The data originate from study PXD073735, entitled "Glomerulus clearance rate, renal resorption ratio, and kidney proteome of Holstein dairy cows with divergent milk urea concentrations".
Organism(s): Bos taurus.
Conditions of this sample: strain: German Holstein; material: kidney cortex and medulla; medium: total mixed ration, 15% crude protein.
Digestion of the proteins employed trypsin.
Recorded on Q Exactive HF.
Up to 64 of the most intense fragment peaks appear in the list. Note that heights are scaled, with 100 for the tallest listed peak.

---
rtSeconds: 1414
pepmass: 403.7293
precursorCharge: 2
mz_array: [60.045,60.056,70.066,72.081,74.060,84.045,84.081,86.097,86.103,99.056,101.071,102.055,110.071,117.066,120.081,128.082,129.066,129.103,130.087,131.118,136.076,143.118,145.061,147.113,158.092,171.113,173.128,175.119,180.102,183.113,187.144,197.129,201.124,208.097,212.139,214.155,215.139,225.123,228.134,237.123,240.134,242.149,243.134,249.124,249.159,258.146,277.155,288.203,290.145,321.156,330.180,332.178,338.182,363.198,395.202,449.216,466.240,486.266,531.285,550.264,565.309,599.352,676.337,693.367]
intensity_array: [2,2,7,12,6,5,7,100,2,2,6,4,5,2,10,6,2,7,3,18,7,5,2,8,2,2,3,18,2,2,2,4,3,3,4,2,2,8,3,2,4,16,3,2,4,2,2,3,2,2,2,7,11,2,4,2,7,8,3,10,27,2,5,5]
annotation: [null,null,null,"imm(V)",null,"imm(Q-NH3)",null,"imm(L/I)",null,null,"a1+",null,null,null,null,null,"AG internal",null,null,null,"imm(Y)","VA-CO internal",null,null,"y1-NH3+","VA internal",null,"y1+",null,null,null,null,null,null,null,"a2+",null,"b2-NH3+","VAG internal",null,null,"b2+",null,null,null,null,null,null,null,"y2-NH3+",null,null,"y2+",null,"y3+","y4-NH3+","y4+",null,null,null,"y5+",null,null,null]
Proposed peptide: QLVAGYR
How sure: highly likely
Next best: LQVAGYR - less likely
The order of two neighbouring residues is in doubt.
Formula: C36H59N11O10; Theoretical neutral mass: 805.4446 Da; Mass error: -0.7 ppm; Intensity explained: 56%; Cleavages seen: 5 of 6; Protein match: Nucleolar protein 4 (NOL4, G3N0K6); Observed mass: 805.444 Da; Residues the ladder does not order: Q1-L2